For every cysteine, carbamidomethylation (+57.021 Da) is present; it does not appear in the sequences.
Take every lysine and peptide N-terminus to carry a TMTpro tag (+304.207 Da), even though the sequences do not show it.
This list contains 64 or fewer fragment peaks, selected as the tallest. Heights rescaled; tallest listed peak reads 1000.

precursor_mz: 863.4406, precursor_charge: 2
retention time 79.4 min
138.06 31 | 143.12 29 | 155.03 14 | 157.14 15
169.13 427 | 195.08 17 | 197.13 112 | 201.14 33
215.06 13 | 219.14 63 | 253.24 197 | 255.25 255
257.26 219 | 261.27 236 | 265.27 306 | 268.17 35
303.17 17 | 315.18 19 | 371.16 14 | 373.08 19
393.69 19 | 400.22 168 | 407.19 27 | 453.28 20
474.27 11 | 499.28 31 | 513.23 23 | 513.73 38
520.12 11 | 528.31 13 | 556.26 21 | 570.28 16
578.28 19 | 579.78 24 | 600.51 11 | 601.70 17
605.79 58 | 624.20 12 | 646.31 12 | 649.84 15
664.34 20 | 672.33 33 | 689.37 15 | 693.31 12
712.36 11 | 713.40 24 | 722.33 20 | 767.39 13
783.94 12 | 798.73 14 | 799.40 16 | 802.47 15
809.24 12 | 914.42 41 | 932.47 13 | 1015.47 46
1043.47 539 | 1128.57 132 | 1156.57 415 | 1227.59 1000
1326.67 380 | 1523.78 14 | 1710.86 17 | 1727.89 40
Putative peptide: DHDNQEIAVPVAN (prob. 99%)
PTMs: only the fixed ones | Elemental formula: C67[13C]7H117N19[15N]2O26 | Monoisotopic mass: 1724.8654 Da | Mass error: +0.7 ppm | Share of listed intensity explained: 64% | Bond coverage: 7 of 12 | Neutral mass: 1724.867 Da | Stretches of unproven order: D1-D3, N4-Q5, V11-N13
Identified fragments:
138.06 31 <unassigned> | 143.12 29 <unassigned> | 155.03 14 <unassigned> | 157.14 15 <unassigned>
169.13 427 <internal-VP-CO> | 195.08 17 <unassigned> | 197.13 112 <internal-VP> | 201.14 33 <unassigned>
215.06 13 <unassigned> | 219.14 63 <unassigned> | 253.24 197 <unassigned> | 255.25 255 <unassigned>
257.26 219 <unassigned> | 261.27 236 <unassigned> | 265.27 306 <unassigned> | 268.17 35 <internal-AVP>
303.17 17 <y3> | 315.18 19 <unassigned> | 371.16 14 <unassigned> | 373.08 19 <unassigned>
393.69 19 <unassigned> | 400.22 168 <y4> | 407.19 27 <unassigned> | 453.28 20 <unassigned>
474.27 11 <unassigned> | 499.28 31 <y5> | 513.23 23 <b6-H2O 2+> | 513.73 38 <b6-NH3 2+>
520.12 11 <unassigned> | 528.31 13 <unassigned> | 556.26 21 <unassigned> | 570.28 16 <unassigned>
578.28 19 <unassigned> | 579.78 24 <unassigned> | 600.51 11 <unassigned> | 601.70 17 <unassigned>
605.79 58 <b8-NH3 2+> | 624.20 12 <unassigned> | 646.31 12 <unassigned> | 649.84 15 <unassigned>
664.34 20 <unassigned> | 672.33 33 <b3> | 689.37 15 <unassigned> | 693.31 12 <unassigned>
712.36 11 <b10 2+> | 713.40 24 <unassigned> | 722.33 20 <unassigned> | 767.39 13 <unassigned>
783.94 12 <unassigned> | 798.73 14 <unassigned> | 799.40 16 <unassigned> | 802.47 15 <unassigned>
809.24 12 <unassigned> | 914.42 41 <b5> | 932.47 13 <unassigned> | 1015.47 46 <a6>
1043.47 539 <b6> | 1128.57 132 <a7> | 1156.57 415 <b7> | 1227.59 1000 <b8>
1326.67 380 <b9> | 1523.78 14 <unassigned> | 1710.86 17 <unassigned> | 1727.89 40 <unassigned>

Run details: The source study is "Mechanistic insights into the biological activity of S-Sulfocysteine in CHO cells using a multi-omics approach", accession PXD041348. Biological source: Cricetulus griseus. Conditions of this sample: run type: fraction series; strain: CHO-K1 GS; material: cells; extract: tryptic peptides, high pH reversed-phase fraction; fraction: fraction 1. Protease for the digest: trypsin. Instrument = timsTOF Pro.